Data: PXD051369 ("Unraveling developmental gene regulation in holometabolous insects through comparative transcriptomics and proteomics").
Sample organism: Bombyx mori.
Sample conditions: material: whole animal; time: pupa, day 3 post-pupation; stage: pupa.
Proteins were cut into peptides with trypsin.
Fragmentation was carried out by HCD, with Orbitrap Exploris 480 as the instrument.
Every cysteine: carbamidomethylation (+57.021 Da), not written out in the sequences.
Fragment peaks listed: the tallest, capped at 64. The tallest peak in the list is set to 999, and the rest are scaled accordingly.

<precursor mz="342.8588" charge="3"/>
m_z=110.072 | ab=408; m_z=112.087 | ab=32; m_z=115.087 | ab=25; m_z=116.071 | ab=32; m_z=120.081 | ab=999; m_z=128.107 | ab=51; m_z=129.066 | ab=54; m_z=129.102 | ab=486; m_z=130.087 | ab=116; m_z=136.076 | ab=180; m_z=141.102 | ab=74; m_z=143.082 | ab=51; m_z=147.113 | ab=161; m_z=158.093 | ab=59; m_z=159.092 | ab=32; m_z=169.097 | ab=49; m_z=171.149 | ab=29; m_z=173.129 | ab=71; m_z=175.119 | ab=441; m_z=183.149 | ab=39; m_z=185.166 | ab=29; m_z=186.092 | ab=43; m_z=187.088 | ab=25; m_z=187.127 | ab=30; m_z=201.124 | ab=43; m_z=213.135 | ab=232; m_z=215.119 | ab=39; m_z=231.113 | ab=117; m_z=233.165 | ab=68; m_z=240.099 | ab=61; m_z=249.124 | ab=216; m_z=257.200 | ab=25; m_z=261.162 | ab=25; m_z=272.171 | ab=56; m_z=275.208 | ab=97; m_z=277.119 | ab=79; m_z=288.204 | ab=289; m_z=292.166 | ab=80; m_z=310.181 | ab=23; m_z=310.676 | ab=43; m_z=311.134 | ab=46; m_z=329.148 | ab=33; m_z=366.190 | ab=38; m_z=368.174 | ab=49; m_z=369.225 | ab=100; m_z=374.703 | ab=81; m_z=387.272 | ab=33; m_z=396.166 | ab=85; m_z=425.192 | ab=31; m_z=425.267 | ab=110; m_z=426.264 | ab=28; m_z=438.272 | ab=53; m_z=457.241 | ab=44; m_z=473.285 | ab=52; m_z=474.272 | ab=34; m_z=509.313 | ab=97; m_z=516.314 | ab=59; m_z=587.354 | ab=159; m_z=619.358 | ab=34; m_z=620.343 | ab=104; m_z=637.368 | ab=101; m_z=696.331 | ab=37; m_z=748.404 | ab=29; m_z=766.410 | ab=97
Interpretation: LFEQAYKK
Reliability: 0.99
Close rivals: none found
Mods: none
Molecular formula: C49H75N11O13
Theoretical neutral mass: 1025.5546 Da
Cleavages seen: 7 of 7
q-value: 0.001
Taxon: Bombyx mori
Explained peaks: [(120.08, "imm(F)"), (129.10, "y1-H2O+"), (136.08, "imm(Y)"), (147.11, "y1+"), (130.09, "y1-NH3+"), (620.34, "y5-NH3+"), (637.37, "y5+"), (509.31, "y4+"), (766.41, "y6+"), (275.21, "y2+"), (374.70, "y6-H2O++"), (233.17, "a2+"), (438.27, "y3+"), (311.13, "int. EQA-H2O"), (457.24, "y7++"), (310.68, "y5-NH3++"), (329.15, "int. EQA"), (748.40, "y6-H2O+"), (261.16, "b2+"), (257.20, "y2-H2O+")]